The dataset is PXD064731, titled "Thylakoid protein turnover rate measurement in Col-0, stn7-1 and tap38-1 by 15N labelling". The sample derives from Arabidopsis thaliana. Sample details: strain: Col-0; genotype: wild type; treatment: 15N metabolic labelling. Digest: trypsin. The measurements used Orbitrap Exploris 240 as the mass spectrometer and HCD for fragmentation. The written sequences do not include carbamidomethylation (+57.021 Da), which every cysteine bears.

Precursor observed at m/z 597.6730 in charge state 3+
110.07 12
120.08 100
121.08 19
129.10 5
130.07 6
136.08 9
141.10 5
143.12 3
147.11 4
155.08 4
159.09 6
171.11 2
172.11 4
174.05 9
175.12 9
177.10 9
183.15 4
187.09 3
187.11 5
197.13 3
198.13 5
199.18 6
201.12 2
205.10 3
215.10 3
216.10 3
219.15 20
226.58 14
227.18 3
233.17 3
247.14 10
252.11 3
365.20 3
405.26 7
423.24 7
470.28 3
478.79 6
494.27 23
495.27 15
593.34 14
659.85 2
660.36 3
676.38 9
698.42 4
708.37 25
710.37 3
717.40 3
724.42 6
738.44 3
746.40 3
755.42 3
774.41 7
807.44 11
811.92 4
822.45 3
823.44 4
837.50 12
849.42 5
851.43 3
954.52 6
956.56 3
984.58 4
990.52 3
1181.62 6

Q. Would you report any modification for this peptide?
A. Negative.

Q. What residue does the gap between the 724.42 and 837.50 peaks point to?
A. That is a gap of 113.08, so it matches leucine or isoleucine (L/I) (residue mass 113.08).

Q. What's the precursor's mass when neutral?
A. 1789.997 Da, from (m/z − 1.00728) × 3.

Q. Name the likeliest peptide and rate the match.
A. VFLLHNLFVDVATFR
Posterior probability: 0.99
Other contenders: -

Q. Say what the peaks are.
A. H immonium at 110.07, F immonium at 120.08, int. VA-CO at 143.12, int. VA at 171.11, y1 at 175.12, int. VD-CO at 187.11, int. LL-CO at 199.18, int. VD at 215.10, a2 at 219.15, int. LL at 227.18, b2 at 247.14, int. HN at 252.11, int. LHN at 365.20, y3 at 423.24, y4 at 494.27, y5 at 593.34, y11^2 at 659.85, y11^2 isotope at 660.36, b12-NH3^2 at 676.38, y6 at 708.37, b6 at 724.42, y7 at 807.44, b7 at 837.50, y8 at 954.52, b8 at 984.58

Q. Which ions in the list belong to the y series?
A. y1, y3, y4, y5, y6, y7, y8 and y11.